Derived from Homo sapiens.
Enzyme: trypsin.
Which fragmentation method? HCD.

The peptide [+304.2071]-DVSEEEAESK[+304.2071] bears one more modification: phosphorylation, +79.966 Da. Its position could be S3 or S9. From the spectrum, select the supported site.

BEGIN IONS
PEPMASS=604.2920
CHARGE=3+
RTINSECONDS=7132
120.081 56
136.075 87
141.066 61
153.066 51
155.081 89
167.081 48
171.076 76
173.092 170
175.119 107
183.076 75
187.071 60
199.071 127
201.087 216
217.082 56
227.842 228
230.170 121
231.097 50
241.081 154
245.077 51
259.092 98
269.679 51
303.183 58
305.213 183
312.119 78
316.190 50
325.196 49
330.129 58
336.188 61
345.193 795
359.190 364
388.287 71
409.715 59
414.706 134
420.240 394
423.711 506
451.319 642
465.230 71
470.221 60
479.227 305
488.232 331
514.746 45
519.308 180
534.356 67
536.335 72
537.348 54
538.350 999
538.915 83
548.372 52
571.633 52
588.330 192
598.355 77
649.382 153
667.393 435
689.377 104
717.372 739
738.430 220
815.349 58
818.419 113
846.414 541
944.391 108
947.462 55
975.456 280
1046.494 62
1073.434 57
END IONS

A modification at S3 accounts for y2 at 538.350, y3 at 667.393 and y4 at 738.430, whereas one at S9 does not. [+304.2071]-DVS[+79.9663]EEEAESK[+304.2071], modified at S3.

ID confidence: almost certain
Identified fragments:
  173.09 internal EA-28
  183.08 internal EA-18
  199.07 internal ES-18
  201.09 internal EA
  217.08 internal ES
  231.10 internal EE-28
  241.08 internal EE-18
  259.09 internal EE
  269.68 y2(2+)
  305.21 intact tag
  312.12 internal EEA-18
  325.20 y3-18(2+)
  330.13 internal EEA
  420.24 b1
  451.32 y1
  519.31 b2
  538.35 y2
  571.63 parent-98(3+)
  588.33 b3-98
  649.38 y3-18
  667.39 y3
  717.37 b4-98
  738.43 y4
  815.35 b4
  846.41 b5-98
  944.39 b5
  975.46 b6-98
  1046.49 b7-98
  1073.43 b6